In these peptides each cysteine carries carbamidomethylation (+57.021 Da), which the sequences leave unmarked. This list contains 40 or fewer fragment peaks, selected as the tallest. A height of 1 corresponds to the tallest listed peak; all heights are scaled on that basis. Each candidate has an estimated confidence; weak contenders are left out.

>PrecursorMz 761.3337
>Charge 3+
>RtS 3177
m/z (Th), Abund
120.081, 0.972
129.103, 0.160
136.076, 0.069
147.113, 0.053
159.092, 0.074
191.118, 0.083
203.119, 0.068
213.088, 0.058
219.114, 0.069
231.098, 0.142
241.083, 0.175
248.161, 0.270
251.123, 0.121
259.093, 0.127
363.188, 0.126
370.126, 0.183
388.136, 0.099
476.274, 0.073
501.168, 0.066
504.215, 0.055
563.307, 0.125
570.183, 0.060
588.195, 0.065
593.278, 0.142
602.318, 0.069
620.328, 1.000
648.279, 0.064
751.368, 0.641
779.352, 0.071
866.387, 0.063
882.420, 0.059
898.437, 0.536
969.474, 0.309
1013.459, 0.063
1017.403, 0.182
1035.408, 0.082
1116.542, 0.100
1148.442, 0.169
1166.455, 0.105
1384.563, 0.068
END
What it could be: {"EEEMSWKDMFAFMGSLDTK": "very strong"}
Mods: none; Matched intensity: 88%; Backbone bonds with an ion: 14 of 18; Residues the ladder does not order: S5-D8
Fragment assignments: imm(F) = 120.081; y(1)-H2O = 129.103; y(1) = 147.113; imm(W) = 159.092; int FA-CO = 191.118; int FA = 219.114; a(2) = 231.098; b(2)-H2O = 241.083; y(2) = 248.161; b(2) = 259.093; y(3) = 363.188; b(3)-H2O = 370.126; b(3) = 388.136; y(4) = 476.274; b(4)-H2O = 501.168; y(5) = 563.307; b(5)-H2O = 588.195; y(6)-H2O = 602.318; y(6) = 620.328; y(7) = 751.368; y(15)++ = 882.420; y(8) = 898.437; y(9) = 969.474; b(8)-H2O = 1017.403; b(8) = 1035.408; y(10) = 1116.542; b(9)-H2O = 1148.442; b(9) = 1166.455; b(11) = 1384.563

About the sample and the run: Species: Homo sapiens. Digested with trypsin. The fragmentation method was HCD.